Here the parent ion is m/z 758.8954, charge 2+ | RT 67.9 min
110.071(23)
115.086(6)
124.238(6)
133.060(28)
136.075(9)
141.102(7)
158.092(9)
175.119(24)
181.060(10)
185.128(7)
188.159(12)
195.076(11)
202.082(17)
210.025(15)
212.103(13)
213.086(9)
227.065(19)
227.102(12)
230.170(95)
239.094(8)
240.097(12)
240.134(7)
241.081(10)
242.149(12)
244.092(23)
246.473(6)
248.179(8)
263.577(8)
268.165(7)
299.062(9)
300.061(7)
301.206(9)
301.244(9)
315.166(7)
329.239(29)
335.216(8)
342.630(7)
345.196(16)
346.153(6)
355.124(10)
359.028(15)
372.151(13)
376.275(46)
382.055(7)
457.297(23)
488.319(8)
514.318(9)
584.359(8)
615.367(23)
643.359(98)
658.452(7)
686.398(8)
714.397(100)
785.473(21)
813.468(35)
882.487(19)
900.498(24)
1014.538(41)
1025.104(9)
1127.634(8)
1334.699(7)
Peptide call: [TMT6plex]-VQGEAVSNIQEN
Confidence: very high
Modified residues: a TMT 6/10/11-plex tag on the N-terminus
Elemental formula: C60[13C]4H106N17[15N]O24
Precursor mass error: +2.0 ppm
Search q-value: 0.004
Neutral mass: 1515.776 Da
Peptide ends: one end was not made by the enzyme
Matched peaks:
714.397  b5
643.359  b4
230.170  tag ion
1014.538  b8
813.468  b6
329.239  b1
133.060  y1
900.498  b7
457.297  b2
615.367  a4
244.092  y2-H2O
785.473  a6
882.487  b7-H2O
202.082  int(SN)
372.151  y3-H2O
242.149  int(IQ)
514.318  b3
301.244  a1
686.398  a5
1127.634  b9
315.166  int(SNI)

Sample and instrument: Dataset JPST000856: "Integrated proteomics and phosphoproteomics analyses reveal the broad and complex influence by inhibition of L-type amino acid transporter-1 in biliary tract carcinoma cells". Sampled organism(s): Homo sapiens. Experimental condition: strain: KKU-213; material: biliary tract cancer cells; extract: whole proteome. Proteins were digested with trypsin. Analysis was carried out on Q Exactive.